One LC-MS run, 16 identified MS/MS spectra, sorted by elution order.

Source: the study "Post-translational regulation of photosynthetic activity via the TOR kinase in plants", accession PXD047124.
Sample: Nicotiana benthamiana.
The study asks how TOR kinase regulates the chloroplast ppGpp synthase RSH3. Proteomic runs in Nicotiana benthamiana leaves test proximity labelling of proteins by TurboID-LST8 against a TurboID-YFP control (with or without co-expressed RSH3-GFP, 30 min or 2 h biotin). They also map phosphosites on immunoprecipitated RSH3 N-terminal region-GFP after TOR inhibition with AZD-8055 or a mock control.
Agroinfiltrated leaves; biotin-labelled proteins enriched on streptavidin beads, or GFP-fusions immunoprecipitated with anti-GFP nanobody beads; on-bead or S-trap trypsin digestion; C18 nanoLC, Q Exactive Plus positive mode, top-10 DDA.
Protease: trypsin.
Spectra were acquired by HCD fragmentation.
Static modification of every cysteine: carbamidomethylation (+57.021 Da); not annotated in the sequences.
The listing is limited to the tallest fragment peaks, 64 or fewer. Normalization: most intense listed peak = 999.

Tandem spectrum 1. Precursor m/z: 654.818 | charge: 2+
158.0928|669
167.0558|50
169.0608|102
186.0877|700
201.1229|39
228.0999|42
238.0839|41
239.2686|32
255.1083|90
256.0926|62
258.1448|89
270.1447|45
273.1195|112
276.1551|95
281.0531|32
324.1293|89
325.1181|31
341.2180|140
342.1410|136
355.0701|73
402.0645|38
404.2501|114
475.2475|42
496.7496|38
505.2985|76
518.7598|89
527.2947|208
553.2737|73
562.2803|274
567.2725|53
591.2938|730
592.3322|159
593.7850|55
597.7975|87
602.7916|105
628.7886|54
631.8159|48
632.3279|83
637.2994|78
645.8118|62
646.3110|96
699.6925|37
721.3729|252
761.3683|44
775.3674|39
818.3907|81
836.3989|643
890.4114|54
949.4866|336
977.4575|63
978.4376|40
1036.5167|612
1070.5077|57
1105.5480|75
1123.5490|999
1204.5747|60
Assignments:
* 276.1551 = y2
* 404.2501 = y3
* 505.2985 = y4
* 592.3322 = y5
* 721.3729 = y6
* 836.3989 = y7
* 949.4866 = y8
* 475.2475 = y8++
* 1036.5167 = y9
* 518.7598 = y9++
* 1123.5490 = y10
* 562.2803 = y10++
* 597.7975 = y11++
* 186.0877 = b2
* 273.1195 = b3
* 258.1448 = y2-H2O
* 818.3907 = y7-H2O
* 1105.5480 = y10-H2O
* 553.2737 = y10-H2O++
* 169.0608 = b2-NH3
* 255.1083 = b3-H2O
* 256.0926 = b3-NH3
* 342.1410 = b4-H2O
* 158.0928 = a2
* 645.8118 = precursor-H2O++
* 646.3110 = precursor-NH3++
* 201.1229 = internal SI
Hits:
  NASSIDESTKEK, 99%
Modifications: none; Molecular formula: C52H89N15O24; Residues the ladder does not order: E11-K12

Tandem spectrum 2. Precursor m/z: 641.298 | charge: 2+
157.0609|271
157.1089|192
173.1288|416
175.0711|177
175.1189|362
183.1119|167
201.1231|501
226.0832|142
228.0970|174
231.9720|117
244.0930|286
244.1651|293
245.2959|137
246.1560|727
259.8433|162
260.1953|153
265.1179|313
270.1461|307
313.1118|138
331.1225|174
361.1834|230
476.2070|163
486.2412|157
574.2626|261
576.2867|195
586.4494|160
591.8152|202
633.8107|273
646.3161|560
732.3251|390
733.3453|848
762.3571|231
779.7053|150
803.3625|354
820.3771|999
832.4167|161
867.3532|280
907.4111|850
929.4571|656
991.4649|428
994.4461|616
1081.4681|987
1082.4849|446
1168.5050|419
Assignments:
* 175.1189 = y1
* 246.1560 = y2
* 361.1834 = y3
* 476.2070 = y4
* 646.3161 = y6
* 733.3453 = y7
* 820.3771 = y8
* 907.4111 = y9
* 994.4461 = y10
* 1081.4681 = y11
* 1168.5050 = y12
* 201.1231 = b2
* 157.1089 = y1-H2O
* 803.3625 = y8-NH3
* 183.1119 = b2-H2O
* 270.1461 = b3-H2O
* 173.1288 = a2
* 157.0609 = internal SS-H2O
* 175.0711 = internal SS
Hits:
  LSSSSSSGIDDAR, 99%
Modifications: none; Molecular formula: C49H84N16O24; Residues the ladder does not order: G8-I9

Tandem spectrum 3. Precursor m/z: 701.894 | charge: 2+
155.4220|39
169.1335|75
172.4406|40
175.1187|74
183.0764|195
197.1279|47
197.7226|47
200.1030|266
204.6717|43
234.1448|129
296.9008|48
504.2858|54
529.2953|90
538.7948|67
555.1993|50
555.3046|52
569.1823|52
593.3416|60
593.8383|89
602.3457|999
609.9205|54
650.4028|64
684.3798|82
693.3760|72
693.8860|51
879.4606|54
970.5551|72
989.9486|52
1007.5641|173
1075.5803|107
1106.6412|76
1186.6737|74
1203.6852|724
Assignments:
* 234.1448 = y2
* 650.4028 = y5
* 1007.5641 = y8
* 504.2858 = y8++
* 1106.6412 = y9
* 1203.6852 = y10
* 602.3457 = y10++
* 200.1030 = b2
* 593.3416 = y10-H2O++
* 593.8383 = y10-NH3++
* 183.0764 = b2-NH3
* 693.3760 = precursor-NH3++
* 169.1335 = internal PV-CO
* 197.1279 = internal PV
Hits:
  AQPVNKDRFISK, 90%
Modifications: none; Molecular formula: C62H103N19O18; Residues the ladder does not order: A1-Q2, N5-D7, R8-I10, S11-K12

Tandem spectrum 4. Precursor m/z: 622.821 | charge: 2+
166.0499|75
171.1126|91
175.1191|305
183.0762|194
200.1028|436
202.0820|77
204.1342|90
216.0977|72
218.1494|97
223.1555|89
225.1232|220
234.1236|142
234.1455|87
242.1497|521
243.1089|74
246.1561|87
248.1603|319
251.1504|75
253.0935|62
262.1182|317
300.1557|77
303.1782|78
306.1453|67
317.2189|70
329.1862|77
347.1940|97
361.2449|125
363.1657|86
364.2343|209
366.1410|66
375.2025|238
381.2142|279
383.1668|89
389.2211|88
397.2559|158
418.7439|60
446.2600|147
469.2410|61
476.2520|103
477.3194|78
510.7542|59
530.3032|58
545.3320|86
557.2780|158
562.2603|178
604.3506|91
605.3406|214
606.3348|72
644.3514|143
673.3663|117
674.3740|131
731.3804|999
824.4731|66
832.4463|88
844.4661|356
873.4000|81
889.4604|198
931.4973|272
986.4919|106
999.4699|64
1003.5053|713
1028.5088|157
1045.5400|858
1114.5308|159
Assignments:
* 175.1191 = y1
* 303.1782 = y2
* 530.3032 = y4
* 644.3514 = y5
* 731.3804 = y6
* 844.4661 = y7
* 931.4973 = y8
* 1045.5400 = y9
* 200.1028 = b2
* 1028.5088 = y9-NH3
* 183.0762 = b2-NH3
* 383.1668 = b4-H2O
Hits:
  AQNSISNNIQR, 99%
Modifications: none; Molecular formula: C49H85N19O19; Residues the ladder does not order: A1-Q2, N8-I9

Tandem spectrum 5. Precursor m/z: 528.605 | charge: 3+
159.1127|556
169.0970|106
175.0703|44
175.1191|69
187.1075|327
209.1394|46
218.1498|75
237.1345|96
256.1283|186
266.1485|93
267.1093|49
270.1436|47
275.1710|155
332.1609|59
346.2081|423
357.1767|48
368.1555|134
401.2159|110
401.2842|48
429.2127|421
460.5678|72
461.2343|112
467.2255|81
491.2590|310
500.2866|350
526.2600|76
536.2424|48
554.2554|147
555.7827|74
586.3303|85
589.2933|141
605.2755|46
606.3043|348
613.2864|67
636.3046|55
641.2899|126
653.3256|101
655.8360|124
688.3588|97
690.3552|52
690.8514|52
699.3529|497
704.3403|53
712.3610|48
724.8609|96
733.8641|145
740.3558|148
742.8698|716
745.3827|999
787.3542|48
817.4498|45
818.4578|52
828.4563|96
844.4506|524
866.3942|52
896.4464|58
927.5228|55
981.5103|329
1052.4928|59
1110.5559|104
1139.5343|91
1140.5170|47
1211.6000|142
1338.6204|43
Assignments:
* 218.1498 = y2
* 275.1710 = y3
* 346.2081 = y4
* 461.2343 = y5
* 589.2933 = y6
* 688.3588 = y7
* 745.3827 = y8
* 844.4506 = y9
* 981.5103 = y10
* 491.2590 = y10++
* 1110.5559 = y11
* 555.7827 = y11++
* 1211.6000 = y12
* 606.3043 = y12++
* 655.8360 = y13++
* 699.3529 = y14++
* 742.8698 = y15++
* 187.1075 = b2
* 740.3558 = b7
* 896.4464 = b9
* 690.3552 = y14-H2O++
* 733.8641 = y15-H2O++
* 169.0970 = b2-H2O
* 256.1283 = b3-H2O
* 159.1127 = a2
* 712.3610 = a7
* 175.0703 = internal SS
* 209.1394 = internal HV-CO
* 237.1345 = internal HV
* 267.1093 = internal EH
* 368.1555 = internal TEH
* 467.2255 = internal VTEH
* 690.8514 = y14-H2O++ isotope
Hits:
  VSSVTEHVGVQDAGAK, 99%
Modifications: none; Molecular formula: C66H110N20O25; Residues the ladder does not order: A15-K16

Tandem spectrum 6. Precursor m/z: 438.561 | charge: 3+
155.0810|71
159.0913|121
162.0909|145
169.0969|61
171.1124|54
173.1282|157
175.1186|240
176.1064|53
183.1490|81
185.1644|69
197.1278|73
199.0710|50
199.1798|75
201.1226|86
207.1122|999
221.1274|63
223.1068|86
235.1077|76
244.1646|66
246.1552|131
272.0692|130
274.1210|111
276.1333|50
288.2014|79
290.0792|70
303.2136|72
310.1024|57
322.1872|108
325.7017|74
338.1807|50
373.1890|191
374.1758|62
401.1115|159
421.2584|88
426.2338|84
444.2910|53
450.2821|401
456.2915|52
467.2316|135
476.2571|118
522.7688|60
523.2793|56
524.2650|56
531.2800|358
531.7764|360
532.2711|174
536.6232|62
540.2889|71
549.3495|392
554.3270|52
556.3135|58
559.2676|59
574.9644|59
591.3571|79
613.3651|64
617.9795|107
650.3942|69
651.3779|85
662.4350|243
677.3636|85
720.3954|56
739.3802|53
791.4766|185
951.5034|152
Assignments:
* 303.2136 = y2
* 450.2821 = y3
* 549.3495 = y4
* 662.4350 = y5
* 791.4766 = y6
* 951.5034 = y7
* 476.2571 = y7++
* 540.2889 = y8++
* 235.1077 = b2
* 531.2800 = y8-H2O++
* 531.7764 = y8-NH3++
* 207.1122 = a2
* 272.0692 = internal CE-H2O
* 276.1333 = internal FQ
* 290.0792 = internal CE
Hits:
  SFQCELVFRK, 99%
Modifications: only the fixed ones; Molecular formula: C59H92N16O16S; Residues the ladder does not order: S1-F2, R9-K10

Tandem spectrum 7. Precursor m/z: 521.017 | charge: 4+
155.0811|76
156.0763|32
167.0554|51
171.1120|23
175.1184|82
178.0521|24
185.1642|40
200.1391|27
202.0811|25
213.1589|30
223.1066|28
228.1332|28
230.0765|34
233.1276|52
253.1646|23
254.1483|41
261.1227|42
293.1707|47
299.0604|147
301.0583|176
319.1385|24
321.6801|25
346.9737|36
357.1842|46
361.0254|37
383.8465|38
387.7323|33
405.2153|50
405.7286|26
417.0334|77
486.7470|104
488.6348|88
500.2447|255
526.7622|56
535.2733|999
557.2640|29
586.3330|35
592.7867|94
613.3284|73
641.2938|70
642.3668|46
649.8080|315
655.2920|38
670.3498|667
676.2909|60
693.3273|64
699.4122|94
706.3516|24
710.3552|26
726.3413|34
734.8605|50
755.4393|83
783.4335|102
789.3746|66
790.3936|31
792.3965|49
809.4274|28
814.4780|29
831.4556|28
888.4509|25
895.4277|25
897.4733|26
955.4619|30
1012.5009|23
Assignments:
* 175.1184 = y1
* 710.3552 = y5
* 809.4274 = y6
* 405.2153 = y6++
* 486.7470 = y7++
* 535.2733 = y8++
* 357.1842 = y8+++
* 592.7867 = y9++
* 649.8080 = y10++
* 706.3516 = y11++
* 734.8605 = y12++
* 500.2447 = b4
* 613.3284 = b5
* 670.3498 = b6
* 783.4335 = b7
* 897.4733 = b8
* 1012.5009 = b9
* 693.3273 = y5-NH3
* 792.3965 = y6-NH3
* 955.4619 = y7-NH3
* 526.7622 = y8-NH3++
* 641.2938 = y10-NH3++
* 726.3413 = y12-NH3++
* 253.1646 = b2-NH3
* 755.4393 = a7
* 171.1120 = internal IG
* 200.1391 = internal IN-CO
* 202.0811 = internal ND-CO
* 228.1332 = internal IN
* 230.0765 = internal ND
* 233.1276 = internal PY-CO
* 261.1227 = internal PY
Hits:
  LRDDIGINDPYVSYRER, 99%
Modifications: none; Molecular formula: C90H141N27O30; Residues the ladder does not order: L1-D4, S13-E16

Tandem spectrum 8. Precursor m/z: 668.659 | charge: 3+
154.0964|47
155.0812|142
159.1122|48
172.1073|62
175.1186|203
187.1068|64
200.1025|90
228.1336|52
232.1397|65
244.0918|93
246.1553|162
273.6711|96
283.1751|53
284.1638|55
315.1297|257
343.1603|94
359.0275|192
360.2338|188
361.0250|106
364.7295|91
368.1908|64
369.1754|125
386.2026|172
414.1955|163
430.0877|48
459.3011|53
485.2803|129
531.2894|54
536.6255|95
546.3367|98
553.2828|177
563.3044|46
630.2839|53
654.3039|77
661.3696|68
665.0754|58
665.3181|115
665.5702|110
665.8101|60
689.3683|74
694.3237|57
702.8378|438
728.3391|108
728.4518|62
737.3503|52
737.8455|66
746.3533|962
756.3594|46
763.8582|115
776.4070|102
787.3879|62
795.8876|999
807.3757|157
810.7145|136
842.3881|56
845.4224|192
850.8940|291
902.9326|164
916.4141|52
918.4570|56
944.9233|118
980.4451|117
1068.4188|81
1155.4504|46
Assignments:
* 175.1186 = y1
* 728.4518 = y7
* 364.7295 = y7++
* 553.2828 = y10++
* 702.8378 = y13++
* 746.3533 = y14++
* 795.8876 = y15++
* 845.4224 = y16++
* 902.9326 = y17++
* 200.1025 = b3
* 315.1297 = b4
* 414.1955 = b5
* 694.3237 = y13-NH3++
* 737.3503 = y14-H2O++
* 737.8455 = y14-NH3++
* 172.1073 = a3
* 386.2026 = a5
* 159.1122 = internal VS-CO
* 187.1068 = internal VS
* 228.1336 = internal VGA
* 244.0918 = internal GAD
* 343.1603 = internal GADV
Hits:
  AGADVVSPSDMMDGRVGAIR, 90%
Modifications: none; Molecular formula: C81H138N26O29S2; Residues the ladder does not order: A1-A3, P8-D10, M11-D13, G14-I19

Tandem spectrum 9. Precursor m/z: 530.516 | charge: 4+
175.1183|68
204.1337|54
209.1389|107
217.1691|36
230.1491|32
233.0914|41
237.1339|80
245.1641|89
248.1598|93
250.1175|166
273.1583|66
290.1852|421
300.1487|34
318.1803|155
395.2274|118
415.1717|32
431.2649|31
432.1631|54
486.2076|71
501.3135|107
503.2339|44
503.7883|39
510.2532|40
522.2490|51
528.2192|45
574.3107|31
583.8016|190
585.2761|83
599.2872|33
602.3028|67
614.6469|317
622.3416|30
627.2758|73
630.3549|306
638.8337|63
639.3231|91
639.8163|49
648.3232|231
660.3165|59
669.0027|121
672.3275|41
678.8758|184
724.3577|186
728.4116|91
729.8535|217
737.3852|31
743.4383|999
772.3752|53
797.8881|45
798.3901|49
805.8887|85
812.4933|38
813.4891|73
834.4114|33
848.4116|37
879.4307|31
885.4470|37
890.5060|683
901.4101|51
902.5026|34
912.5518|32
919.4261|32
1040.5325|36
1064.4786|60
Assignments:
* 248.1598 = y2
* 395.2274 = y3
* 510.2532 = y4
* 737.3852 = y7
* 503.7883 = y9++
* 583.8016 = y10++
* 648.3232 = y11++
* 729.8535 = y12++
* 614.6469 = y16+++
* 669.0027 = y17+++
* 230.1491 = y2-H2O
* 639.3231 = y11-H2O++
* 250.1175 = a2
Hits:
  NYGRAVYECLRGGLDFTK, 99%
Modifications: only the fixed ones; Molecular formula: C93H143N27O28S; Residues the ladder does not order: G3-V6, L10-R11, G12-L14, T17-K18

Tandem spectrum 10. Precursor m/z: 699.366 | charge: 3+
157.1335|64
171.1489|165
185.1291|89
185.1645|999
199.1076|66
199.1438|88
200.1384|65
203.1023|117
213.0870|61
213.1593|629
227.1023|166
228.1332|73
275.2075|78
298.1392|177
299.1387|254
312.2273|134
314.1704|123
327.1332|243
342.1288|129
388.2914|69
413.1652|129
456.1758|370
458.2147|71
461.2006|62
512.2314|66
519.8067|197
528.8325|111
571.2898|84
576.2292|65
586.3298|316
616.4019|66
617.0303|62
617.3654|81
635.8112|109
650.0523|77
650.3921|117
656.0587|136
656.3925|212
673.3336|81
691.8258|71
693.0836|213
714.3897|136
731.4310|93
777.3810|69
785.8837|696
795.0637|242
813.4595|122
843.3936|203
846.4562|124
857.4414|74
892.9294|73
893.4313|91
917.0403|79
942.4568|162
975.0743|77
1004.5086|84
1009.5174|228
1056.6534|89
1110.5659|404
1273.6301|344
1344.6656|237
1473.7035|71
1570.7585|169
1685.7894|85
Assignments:
* 275.2075 = y2
* 388.2914 = y3
* 616.4019 = y5
* 731.4310 = y6
* 846.4562 = y7
* 1009.5174 = y8
* 1110.5659 = y9
* 1273.6301 = y10
* 1344.6656 = y11
* 1473.7035 = y12
* 1570.7585 = y13
* 785.8837 = y13++
* 1685.7894 = y14
* 843.3936 = y14++
* 892.9294 = y15++
* 942.4568 = y16++
* 213.1593 = b2
* 312.2273 = b3
* 185.1645 = a2
* 171.1489 = internal VV-CO
* 199.1076 = internal PE-CO
* 199.1438 = internal VV
* 213.0870 = internal DP
* 227.1023 = internal PE
* 298.1392 = internal PEA
* 314.1704 = internal VVD
* 342.1288 = internal DPE
* 413.1652 = internal DPEA
* 461.2006 = internal PEAY
* 893.4313 = y15++ isotope
Hits:
  VIVVDPEAYTYDDEVLKK, 99%
Modifications: none; Molecular formula: C96H150N20O32; Residues the ladder does not order: V1-I2, E14-V15

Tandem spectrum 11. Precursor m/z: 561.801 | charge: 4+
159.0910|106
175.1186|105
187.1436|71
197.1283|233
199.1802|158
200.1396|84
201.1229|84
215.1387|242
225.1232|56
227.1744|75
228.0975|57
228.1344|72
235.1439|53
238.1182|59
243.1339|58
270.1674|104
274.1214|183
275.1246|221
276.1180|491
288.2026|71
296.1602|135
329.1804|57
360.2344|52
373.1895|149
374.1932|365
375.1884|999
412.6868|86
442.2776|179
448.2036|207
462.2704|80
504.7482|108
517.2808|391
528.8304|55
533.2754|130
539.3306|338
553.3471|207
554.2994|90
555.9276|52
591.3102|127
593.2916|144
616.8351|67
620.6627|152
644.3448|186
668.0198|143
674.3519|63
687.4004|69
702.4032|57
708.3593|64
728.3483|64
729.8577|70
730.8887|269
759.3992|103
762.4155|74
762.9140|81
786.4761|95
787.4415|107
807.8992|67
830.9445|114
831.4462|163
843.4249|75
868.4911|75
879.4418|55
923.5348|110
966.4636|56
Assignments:
* 687.4004 = y6
* 786.4761 = y7
* 923.5348 = y8
* 462.2704 = y8++
* 762.4155 = y13++
* 830.9445 = y14++
* 554.2994 = y14+++
* 620.6627 = y16+++
* 644.3448 = y17+++
* 668.0198 = y18+++
* 243.1339 = b2
* 729.8577 = b13++
* 843.4249 = b15++
* 225.1232 = b2-H2O
* 296.1602 = b3-H2O
* 215.1387 = a2
* 762.9140 = y13++ isotope
* 831.4462 = y14++ isotope
Hits:
  ELAAAQHDLQMLHVQIEAVK, 90%
Modifications: none; Molecular formula: C98H162N28O30S; Residues the ladder does not order: E1-L2, A5-Q6, D8-L12, I16-K20

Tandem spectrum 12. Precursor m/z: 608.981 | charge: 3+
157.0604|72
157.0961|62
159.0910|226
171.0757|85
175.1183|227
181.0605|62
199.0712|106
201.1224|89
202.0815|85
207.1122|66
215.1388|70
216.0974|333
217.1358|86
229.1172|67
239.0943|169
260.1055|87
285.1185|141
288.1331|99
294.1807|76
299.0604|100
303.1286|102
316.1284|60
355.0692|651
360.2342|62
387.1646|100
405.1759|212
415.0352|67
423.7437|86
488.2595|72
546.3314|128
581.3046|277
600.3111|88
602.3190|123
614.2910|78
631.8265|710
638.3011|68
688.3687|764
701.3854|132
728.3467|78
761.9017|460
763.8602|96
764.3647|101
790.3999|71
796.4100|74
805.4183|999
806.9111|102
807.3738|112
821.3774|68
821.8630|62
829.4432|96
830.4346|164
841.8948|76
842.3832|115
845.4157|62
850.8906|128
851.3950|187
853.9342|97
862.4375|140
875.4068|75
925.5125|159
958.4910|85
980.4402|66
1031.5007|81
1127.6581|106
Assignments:
* 175.1183 = y1
* 423.7437 = y7++
* 488.2595 = y8++
* 581.3046 = y9++
* 631.8265 = y10++
* 688.3687 = y11++
* 761.9017 = y12++
* 805.4183 = y13++
* 862.4375 = y14++
* 216.0974 = b2
* 303.1286 = b3
* 829.4432 = y7-NH3
* 958.4910 = y8-NH3
* 796.4100 = y13-H2O++
* 853.9342 = y14-NH3++
* 199.0712 = b2-NH3
* 285.1185 = b3-H2O
* 201.1224 = internal SL
* 202.0815 = internal NS
* 215.1388 = internal LT
* 288.1331 = internal TW
* 316.1284 = internal WE
* 159.0910 = imm W
Hits:
  TNSFLTWESLESVRR, 99%
Modifications: none; Molecular formula: C80H125N23O26; Residues the ladder does not order: S9-R14

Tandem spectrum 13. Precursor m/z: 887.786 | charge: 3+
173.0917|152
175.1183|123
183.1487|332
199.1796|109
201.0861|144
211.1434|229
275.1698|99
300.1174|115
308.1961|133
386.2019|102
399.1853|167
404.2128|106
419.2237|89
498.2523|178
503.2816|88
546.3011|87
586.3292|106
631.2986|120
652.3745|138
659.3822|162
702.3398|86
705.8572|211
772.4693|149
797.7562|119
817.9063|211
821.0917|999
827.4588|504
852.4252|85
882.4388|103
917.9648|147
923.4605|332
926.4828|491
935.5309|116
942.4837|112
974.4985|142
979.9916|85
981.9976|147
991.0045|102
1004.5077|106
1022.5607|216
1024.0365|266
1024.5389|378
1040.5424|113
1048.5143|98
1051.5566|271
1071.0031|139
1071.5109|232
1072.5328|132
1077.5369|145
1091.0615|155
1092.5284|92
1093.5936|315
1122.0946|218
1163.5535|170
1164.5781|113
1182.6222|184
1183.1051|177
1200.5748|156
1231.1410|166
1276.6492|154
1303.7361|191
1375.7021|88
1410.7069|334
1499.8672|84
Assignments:
* 275.1698 = y2
* 404.2128 = y3
* 503.2816 = y4
* 827.4588 = y7
* 942.4837 = y8
* 1200.5748 = y10
* 1410.7069 = y12
* 705.8572 = y12++
* 1077.5369 = y18++
* 1182.6222 = y20++
* 1231.1410 = y21++
* 821.0917 = y21+++
* 201.0861 = b2
* 386.2019 = y3-H2O
* 173.0917 = a2
* 308.1961 = internal PPI
Hits:
  AEPPIFYSFAKPLEEDPNLVEQK, 99%
Modifications: none; Molecular formula: C124H185N27O38; Residues the ladder does not order: A1-E2, P4-I5, F6-K11, P12-L13, P17-L19, Q22-K23

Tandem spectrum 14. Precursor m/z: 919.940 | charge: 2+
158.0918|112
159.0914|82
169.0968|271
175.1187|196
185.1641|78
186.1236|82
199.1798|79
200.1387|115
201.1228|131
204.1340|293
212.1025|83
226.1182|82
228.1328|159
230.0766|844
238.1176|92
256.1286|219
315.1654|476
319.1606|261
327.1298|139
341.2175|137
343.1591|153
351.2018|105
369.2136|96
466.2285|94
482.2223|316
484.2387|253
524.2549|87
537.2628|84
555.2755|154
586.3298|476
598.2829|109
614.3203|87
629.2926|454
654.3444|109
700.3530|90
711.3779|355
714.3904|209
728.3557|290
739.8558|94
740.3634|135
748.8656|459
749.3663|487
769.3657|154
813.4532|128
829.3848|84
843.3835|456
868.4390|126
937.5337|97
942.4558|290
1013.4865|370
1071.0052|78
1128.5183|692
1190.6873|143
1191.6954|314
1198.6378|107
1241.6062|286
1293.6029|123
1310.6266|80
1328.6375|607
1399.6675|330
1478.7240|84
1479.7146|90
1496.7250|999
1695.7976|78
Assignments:
* 204.1340 = y2
* 319.1606 = y3
* 482.2223 = y4
* 629.2926 = y5
* 728.3557 = y6
* 843.3835 = y7
* 942.4558 = y8
* 1013.4865 = y9
* 1128.5183 = y10
* 1241.6062 = y11
* 1328.6375 = y12
* 1399.6675 = y13
* 1496.7250 = y14
* 748.8656 = y14++
* 230.0766 = b3
* 343.1591 = b4
* 598.2829 = b7
* 186.1236 = y2-H2O
* 1310.6266 = y12-H2O
* 1478.7240 = y14-H2O
* 1479.7146 = y14-NH3
* 739.8558 = y14-H2O++
* 740.3634 = y14-NH3++
* 315.1654 = a4
* 169.0968 = internal PA
* 201.1228 = internal SL
* 238.1176 = internal PAS-H2O
* 256.1286 = internal PAS
* 369.2136 = internal LPAS
* 484.2387 = internal PASLD
* 555.2755 = internal PASLDA
* 749.3663 = y14++ isotope
Hits:
  GGDLPASLDAVDVFYDGK, 99%
Modifications: none; Molecular formula: C82H123N19O29; Residues the ladder does not order: G1-D3, G17-K18

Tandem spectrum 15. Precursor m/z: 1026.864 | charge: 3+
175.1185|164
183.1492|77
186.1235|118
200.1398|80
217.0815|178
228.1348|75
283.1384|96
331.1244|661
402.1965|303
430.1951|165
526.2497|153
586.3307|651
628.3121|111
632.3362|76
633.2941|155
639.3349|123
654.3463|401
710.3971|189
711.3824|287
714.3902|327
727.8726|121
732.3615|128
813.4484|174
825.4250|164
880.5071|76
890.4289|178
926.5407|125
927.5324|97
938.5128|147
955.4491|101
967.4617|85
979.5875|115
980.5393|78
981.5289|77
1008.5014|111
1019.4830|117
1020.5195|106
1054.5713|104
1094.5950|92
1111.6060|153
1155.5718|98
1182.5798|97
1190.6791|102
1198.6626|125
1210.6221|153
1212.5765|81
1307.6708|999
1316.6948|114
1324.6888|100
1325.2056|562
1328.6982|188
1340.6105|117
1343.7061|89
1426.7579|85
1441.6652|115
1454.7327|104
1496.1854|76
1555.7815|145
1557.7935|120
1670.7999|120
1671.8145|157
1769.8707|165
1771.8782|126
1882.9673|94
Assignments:
* 175.1185 = y1
* 710.3971 = y6
* 825.4250 = y7
* 938.5128 = y8
* 1210.6221 = y11
* 1307.6708 = y12
* 654.3463 = y12++
* 1454.7327 = y13
* 727.8726 = y13++
* 1555.7815 = y14
* 1670.7999 = y15
* 1769.8707 = y16
* 1882.9673 = y17
* 1325.2056 = y24++
* 217.0815 = b2
* 331.1244 = b3
* 430.1951 = b4
* 955.4491 = b9
* 1771.8782 = b16
* 1008.5014 = y9-NH3
* 1316.6948 = y24-NH3++
* 402.1965 = a4
* 283.1384 = internal PGQ
* 526.2497 = internal PEEAV
* 639.3349 = internal PEEAVI
* 1671.8145 = y15 isotope
Hits:
  TDNVPEEAVIKIVDTFPGQSIDFFGALR, 99%
Modifications: none; Molecular formula: C140H216N34O44; Residues the ladder does not order: T1-D2, P5-V9, I10-K11, G18-S20, F23-L27

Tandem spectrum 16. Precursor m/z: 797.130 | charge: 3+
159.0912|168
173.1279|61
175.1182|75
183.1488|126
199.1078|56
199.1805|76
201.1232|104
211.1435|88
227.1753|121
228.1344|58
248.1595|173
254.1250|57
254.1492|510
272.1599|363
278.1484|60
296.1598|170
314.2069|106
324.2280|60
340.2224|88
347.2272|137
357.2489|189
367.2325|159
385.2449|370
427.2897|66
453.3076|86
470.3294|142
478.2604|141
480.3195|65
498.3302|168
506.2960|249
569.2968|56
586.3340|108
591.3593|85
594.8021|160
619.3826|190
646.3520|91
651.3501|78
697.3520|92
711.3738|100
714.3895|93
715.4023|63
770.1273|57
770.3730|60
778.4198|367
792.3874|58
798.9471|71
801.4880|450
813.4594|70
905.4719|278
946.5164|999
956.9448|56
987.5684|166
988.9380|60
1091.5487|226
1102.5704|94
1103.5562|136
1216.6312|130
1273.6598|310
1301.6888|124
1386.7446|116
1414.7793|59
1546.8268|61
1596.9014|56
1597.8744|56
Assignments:
* 248.1595 = y2
* 347.2272 = y3
* 478.2604 = y4
* 591.3593 = y5
* 801.4880 = y7
* 987.5684 = y8
* 1216.6312 = y11
* 1273.6598 = y12
* 1386.7446 = y13
* 1596.9014 = y15
* 798.9471 = y15++
* 946.5164 = y18++
* 272.1599 = b3
* 385.2449 = b4
* 498.3302 = b5
* 254.1492 = b3-H2O
* 367.2325 = b4-H2O
* 480.3195 = b5-H2O
* 357.2489 = a4
* 470.3294 = a5
* 173.1279 = internal SL-CO
* 183.1488 = internal LP-CO
* 199.1078 = internal PT
* 199.1805 = internal LL-CO
* 201.1232 = internal SL
* 211.1435 = internal LP
* 227.1753 = internal LL
* 228.1344 = internal LGG
* 278.1484 = internal PPT-H2O
* 296.1598 = internal PPT
* 314.2069 = internal SLL
* 324.2280 = internal LLP
* 427.2897 = internal SLLL
* 506.2960 = internal PPTPI
* 619.3826 = internal PPTPIL
* 159.0912 = imm W
Hits:
  ASLLLPPTPILGGGDWPLLMVTK, 90%
Modifications: none; Molecular formula: C113H185N25O29S; Residues the ladder does not order: A1-L3, P6-T8, P9-I10, G13-D15, P17-L18, T22-K23